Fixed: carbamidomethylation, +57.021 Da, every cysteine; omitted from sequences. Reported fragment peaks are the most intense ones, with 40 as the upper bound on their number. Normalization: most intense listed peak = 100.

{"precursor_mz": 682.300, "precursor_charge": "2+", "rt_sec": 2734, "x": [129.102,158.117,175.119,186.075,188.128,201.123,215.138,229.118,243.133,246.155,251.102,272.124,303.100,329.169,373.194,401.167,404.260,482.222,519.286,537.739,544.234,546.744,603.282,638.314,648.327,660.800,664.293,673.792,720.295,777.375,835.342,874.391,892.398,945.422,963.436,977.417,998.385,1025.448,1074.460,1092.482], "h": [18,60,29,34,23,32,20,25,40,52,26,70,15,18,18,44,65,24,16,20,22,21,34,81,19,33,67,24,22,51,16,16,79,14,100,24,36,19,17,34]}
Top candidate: (+43.01)-DLEADEEDTRK, confident, 99%
Elemental formula: C53H86N16O26 | Calculated monoisotopic mass: 1362.5899 Da | Bond coverage: 8 of 10 | Protein: Eukaryotic translation initiation factor 2 subunit 2 (EIF2S2, P20042) | Protein positions: 53-63 | Taxon: Homo sapiens | Precursor neutral mass: 1362.585 Da
Fragment matches: y1-H2O (129.102), int LE-CO (215.138), int LE (243.133), b2 (272.124), b3 (401.167), y3 (404.260), y8++ (482.222), y4 (519.286), y9-H2O++ (537.739), y9++ (546.744), y10++ (603.282), y5 (648.327), precursor-NH3++ (673.792), y6 (777.375), y7-H2O (874.391), y7 (892.398), y8-H2O (945.422), y8 (963.436), y9-H2O (1074.460), y9 (1092.482)

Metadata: Organism: Homo sapiens. Sample details: run type: fraction series; strain: HEK293; material: cells; dose: 250 µg peptide; fraction: 01. The proteins underwent trypsin digestion. Fragmentation method: HCD.